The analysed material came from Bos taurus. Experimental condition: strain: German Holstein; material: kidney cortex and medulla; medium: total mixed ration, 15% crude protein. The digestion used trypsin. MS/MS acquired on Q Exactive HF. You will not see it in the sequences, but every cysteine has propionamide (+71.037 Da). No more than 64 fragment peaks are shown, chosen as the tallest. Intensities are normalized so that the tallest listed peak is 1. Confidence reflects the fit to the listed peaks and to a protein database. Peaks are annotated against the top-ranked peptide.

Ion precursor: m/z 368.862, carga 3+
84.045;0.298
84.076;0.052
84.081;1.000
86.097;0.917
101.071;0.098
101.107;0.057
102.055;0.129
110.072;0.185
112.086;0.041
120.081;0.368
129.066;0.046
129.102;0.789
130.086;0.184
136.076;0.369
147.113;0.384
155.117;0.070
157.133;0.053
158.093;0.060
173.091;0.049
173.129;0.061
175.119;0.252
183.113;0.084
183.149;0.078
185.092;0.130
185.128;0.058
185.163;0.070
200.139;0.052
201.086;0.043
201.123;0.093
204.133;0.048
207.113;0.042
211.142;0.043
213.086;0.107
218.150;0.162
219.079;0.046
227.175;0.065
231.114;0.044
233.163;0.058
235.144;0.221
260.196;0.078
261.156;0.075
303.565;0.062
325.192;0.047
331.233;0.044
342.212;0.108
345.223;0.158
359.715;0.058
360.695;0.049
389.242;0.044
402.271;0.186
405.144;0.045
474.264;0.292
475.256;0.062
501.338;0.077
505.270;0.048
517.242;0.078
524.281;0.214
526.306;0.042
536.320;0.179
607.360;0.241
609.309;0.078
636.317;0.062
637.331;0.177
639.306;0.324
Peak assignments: 147.113 -> y1; 218.150 -> y2; 331.233 -> y3; 402.271 -> y4; 501.338 -> y5; 219.079 -> b2; 405.144 -> b4; 129.102 -> y1-H2O; 130.086 -> y1-NH3; 200.139 -> y2-H2O; 201.123 -> y2-NH3; 639.306 -> b7-CH4SO; 84.045 -> imm(E-H2O); 84.081 -> imm(K-NH3); 86.097 -> imm(L/I); 101.071 -> imm(Q); 101.107 -> imm(K); 102.055 -> imm(E)
Match: AM(ox)GEQAVALAK
Match confidence: 99%
Formula: C46H81N13O16S; Explained intensity: 50%; Bond coverage: 7 of 10; Protein match: Propionyl-CoA carboxylase alpha chain, mitochondrial (PCCA, A0A3Q1LYL5); Protein positions: 315-325; Organism: Bos taurus; Residues whose order the peaks leave open: A1-M2, G3-E4, Q5-A6